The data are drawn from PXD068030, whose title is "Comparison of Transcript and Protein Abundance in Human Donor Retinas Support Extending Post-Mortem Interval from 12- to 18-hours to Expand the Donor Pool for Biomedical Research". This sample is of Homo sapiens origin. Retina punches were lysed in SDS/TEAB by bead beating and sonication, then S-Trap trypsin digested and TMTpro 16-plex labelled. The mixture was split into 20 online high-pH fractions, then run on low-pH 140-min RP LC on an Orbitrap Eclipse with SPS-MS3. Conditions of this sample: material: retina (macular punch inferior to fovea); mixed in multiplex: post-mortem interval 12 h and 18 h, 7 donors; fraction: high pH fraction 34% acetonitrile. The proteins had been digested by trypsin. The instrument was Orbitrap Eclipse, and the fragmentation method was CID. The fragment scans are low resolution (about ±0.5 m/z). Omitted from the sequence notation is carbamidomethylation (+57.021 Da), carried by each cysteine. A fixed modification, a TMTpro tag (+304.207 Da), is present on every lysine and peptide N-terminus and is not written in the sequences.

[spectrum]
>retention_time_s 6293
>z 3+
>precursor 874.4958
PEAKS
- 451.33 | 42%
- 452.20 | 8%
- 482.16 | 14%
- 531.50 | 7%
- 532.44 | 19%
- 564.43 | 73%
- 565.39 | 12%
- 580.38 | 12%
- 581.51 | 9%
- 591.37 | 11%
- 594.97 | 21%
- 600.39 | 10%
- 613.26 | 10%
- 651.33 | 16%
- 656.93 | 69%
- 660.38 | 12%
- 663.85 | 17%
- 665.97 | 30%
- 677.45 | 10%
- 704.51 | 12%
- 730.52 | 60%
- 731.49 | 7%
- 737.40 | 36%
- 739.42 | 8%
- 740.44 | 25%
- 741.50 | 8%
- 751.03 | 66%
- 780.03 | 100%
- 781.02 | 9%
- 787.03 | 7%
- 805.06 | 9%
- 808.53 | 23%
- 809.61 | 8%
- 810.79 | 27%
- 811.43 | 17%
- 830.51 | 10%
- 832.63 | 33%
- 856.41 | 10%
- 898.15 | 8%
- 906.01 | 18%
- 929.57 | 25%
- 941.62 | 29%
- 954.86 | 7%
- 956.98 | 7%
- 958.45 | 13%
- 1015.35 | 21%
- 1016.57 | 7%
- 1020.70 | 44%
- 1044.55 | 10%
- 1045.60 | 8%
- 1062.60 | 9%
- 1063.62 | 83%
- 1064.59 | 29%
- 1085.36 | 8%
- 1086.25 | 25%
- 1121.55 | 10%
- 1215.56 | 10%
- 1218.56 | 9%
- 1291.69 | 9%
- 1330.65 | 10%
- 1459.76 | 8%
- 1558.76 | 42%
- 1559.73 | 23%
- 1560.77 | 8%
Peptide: TWFYITTIEVPDSSILK
Estimated probability: 99%
Competing matches: none
PTMs: only the fixed ones; Chemical formula: C112[13C]14H195N21[15N]4O34; Protein's organism: Homo sapiens; Neutral mass: 2620.466 Da; Order not shown by the fragments: T1-F3, Y4-I8, P11-S13
What each peak is:
y1+	451.33
y2+	564.43
y3+	677.45
y7+	1063.62
y7++	532.44
y9+	1291.69
b3+	739.42
b8+	1330.65
b8++	665.97
b9+	1459.76
b9++	730.52
b10+	1558.76
b10++	780.03
b13++	929.57
b16++	1086.25
y3-NH3+	660.38
b8-H2O++	656.93
b15-H2O++	1020.70
y1+ 13C	452.20
y2+ 13C	565.39
y7+ 13C	1064.59
b10+ 13C	1559.73